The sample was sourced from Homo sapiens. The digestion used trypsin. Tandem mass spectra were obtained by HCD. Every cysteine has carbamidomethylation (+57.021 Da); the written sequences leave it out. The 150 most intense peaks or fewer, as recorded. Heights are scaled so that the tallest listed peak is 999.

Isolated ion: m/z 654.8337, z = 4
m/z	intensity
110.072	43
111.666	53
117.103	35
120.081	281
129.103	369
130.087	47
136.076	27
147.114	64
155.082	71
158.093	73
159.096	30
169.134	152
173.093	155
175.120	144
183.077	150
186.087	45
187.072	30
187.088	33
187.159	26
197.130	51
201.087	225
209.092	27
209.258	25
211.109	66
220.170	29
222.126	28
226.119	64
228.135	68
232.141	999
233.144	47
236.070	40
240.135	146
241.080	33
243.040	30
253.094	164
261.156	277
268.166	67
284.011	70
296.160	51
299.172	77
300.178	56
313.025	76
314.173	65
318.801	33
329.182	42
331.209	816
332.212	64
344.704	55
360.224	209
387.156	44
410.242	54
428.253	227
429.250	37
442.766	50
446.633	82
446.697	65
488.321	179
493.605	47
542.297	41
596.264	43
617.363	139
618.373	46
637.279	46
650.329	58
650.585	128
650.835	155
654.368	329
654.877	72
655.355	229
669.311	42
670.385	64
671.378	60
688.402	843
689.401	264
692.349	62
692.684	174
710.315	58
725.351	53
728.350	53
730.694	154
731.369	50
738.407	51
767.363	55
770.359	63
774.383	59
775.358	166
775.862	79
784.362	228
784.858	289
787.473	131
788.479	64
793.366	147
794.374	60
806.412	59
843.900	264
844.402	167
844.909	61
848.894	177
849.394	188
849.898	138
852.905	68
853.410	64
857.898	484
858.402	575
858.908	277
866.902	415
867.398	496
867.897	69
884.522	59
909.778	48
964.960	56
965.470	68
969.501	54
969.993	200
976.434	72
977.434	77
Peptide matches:
1. EALIDHGEEFSGRGSFPVAEKVNK - near certain, 99%
Modified residues: none
Intensity explained: 55%
Cleavages seen: 15 of 23
Protein: Cytochrome P450 2C18 (CYP2C18, P33260)
Position in protein: 85-108
Precursor neutral mass: 2615.306 Da
Residues whose order the peaks leave open: E1-A2, G7-F10, S11-S15
Ions assigned: 110.072 immonium H, 120.081 immonium F, 129.103 y1-H2O, 130.087 y1-NH3, 147.114 y1, 169.134 internal PV-CO, 173.093 a2, 183.077 b2-H2O, 187.072 internal GE, 197.130 internal PV, 201.087 b2, 253.094 internal DH, 261.156 y2, 268.166 internal PVA, 296.160 b3-H2O, 314.173 b3, 329.182 internal AEK, 344.704 y6^2+, 360.224 y3, 428.253 internal VAEK, 442.766 y8^2+, 488.321 y4, 617.363 y5, 650.329 prec-H2O^4+, 650.585 prec-NH3^4+, 650.835 prec-NH3^4+ isotope, 670.385 y6-H2O, 671.378 y6-NH3, 688.402 y6, 689.401 y6 isotope, 692.349 y19^3+, 730.694 y20^3+, 738.407 y14^2+, 784.362 b15-H2O^2+, 784.858 b15-NH3^2+, 787.473 y7, 788.479 y7 isotope, 793.366 b15^2+, 857.898 b16-H2O^2+, 858.402 b16-H2O^2+ isotope, 858.908 b16-H2O^2+ 2nd isotope, 866.902 b16^2+, 867.398 b16^2+ isotope, 867.897 b16^2+ 2nd isotope, 884.522 y8, 964.960 b18^2+, 965.470 b18^2+ isotope, 969.501 y18^2+, 976.434 b9-H2O, 977.434 b9-H2O isotope